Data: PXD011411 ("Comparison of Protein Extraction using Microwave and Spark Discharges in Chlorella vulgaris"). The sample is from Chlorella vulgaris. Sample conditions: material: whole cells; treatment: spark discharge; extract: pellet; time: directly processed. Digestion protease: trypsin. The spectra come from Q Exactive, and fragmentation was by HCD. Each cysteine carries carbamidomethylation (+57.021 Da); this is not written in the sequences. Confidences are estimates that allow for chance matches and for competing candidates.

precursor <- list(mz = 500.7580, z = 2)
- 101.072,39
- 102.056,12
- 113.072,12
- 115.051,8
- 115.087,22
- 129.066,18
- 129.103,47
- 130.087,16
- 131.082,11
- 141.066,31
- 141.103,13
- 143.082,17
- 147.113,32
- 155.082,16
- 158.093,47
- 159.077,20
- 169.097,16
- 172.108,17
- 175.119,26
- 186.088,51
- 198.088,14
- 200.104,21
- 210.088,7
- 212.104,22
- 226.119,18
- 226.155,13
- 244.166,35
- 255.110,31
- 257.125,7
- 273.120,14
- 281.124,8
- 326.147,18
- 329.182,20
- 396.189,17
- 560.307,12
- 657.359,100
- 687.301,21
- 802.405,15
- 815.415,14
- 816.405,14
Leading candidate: GGASAPAGSTPK (confident, 99%)
Calculated mass: 999.4985 Da; Share of listed intensity explained: 68%; Species: Chlorella vulgaris; Measured neutral mass: 999.501 Da; Stretches of unproven order: A7-T10
Identified fragments:
657.359: y7
186.088: b3
158.093: a3
129.103: y1-H2O
101.072: int(GA-CO)
244.166: y2
147.113: y1
141.066: int(AS-H2O)
255.110: b4-H2O
329.182: y7++
159.077: int(AS)
226.119: int(PAG)
129.066: int(GA)
326.147: b5-H2O
130.087: y1-NH3
169.097: int(AP)
273.120: b4
226.155: y2-H2O
141.103: int(AP-CO)
560.307: y6
131.082: int(AS-CO)
115.051: b2